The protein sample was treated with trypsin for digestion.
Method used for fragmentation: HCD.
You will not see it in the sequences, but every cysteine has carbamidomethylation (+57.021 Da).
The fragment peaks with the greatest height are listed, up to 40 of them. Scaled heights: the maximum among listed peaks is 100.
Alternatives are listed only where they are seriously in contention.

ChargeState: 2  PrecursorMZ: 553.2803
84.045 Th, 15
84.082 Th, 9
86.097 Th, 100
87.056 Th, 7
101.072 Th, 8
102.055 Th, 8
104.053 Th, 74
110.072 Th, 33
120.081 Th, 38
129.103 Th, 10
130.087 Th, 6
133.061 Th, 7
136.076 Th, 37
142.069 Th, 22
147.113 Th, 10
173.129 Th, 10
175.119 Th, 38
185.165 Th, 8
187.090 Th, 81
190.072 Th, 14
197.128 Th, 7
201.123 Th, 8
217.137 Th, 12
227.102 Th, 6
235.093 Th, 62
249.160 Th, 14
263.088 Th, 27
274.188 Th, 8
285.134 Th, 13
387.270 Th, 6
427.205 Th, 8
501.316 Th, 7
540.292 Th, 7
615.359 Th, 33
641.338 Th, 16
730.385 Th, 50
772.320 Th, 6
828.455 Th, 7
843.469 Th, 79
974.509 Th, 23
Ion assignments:
86.097 immonium L/I
87.056 immonium N
104.053 immonium M
175.119 y1+
235.093 a2+
263.088 b2+
274.188 y2+
387.270 y3+
501.316 y4+
615.359 y5+
730.385 y6+
843.469 y7+
974.509 y8+
Possible sequences:
* MMLDNNLVR (very strong)
Chemical formula: C45H80N14O14S2; Theoretical neutral mass: 1104.5420 Da; Matched intensity: 55%; Backbone bonds with an ion: 8 of 8; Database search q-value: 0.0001; Order taken from the database: none